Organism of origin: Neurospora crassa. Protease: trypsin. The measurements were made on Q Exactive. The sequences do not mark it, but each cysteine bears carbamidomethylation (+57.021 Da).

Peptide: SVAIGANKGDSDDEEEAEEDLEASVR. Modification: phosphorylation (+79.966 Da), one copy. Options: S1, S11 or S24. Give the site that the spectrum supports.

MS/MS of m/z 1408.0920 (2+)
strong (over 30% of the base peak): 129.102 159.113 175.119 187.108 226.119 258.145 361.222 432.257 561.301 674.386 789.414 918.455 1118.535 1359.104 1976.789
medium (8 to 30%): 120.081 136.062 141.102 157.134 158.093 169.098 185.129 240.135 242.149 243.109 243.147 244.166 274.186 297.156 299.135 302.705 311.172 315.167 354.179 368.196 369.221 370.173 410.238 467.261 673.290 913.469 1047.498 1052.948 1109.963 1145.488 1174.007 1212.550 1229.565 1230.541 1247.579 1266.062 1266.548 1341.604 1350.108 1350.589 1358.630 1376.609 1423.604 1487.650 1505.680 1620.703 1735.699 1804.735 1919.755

site: S11 | peptide: SVAIGANKGDS(+79.97)DDEEEAEEDLEASVR. b2 at 187.108, b3 at 258.145 and b10 at 913.469: consistent with S11, not with S1. y4 at 432.257, y6 at 674.386 and y10 at 1118.535 can be matched with the modification on S11, but not with it on S24.

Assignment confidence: 98%
Assignments: 157.134 -> internal-AI-CO, 158.093 -> y1-NH3, 159.113 -> a2, 169.098 -> b2-H2O, 175.119 -> y1, 185.129 -> internal-AI, 187.108 -> b2, 240.135 -> b3-H2O, 242.149 -> internal-AIG, 243.109 -> internal-GAN, 243.147 -> internal-NK, 258.145 -> b3, 274.186 -> y2, 361.222 -> y3, 410.238 -> b5-H2O, 432.257 -> y4, 561.301 -> y5, 674.386 -> y6, 789.414 -> y7, 913.469 -> b10, 918.455 -> y8, 1047.498 -> y9, 1052.948 -> y19-H3PO4++, 1109.963 -> y20-H3PO4++, 1118.535 -> y10, 1145.488 -> y21-H3PO4++, 1174.007 -> y22-H3PO4++, 1212.550 -> b13-H3PO4, 1229.565 -> y11-H2O, 1230.541 -> y11-NH3, 1247.579 -> y11, 1266.062 -> y24-H3PO4++, 1341.604 -> b14-H3PO4, 1359.104 -> precursor-H3PO4++, 1376.609 -> y12, 1487.650 -> y13-H2O, 1505.680 -> y13, 1620.703 -> y14, 1735.699 -> y15, 1804.735 -> y16-H3PO4, 1919.755 -> y17-H3PO4, 1976.789 -> y18-H3PO4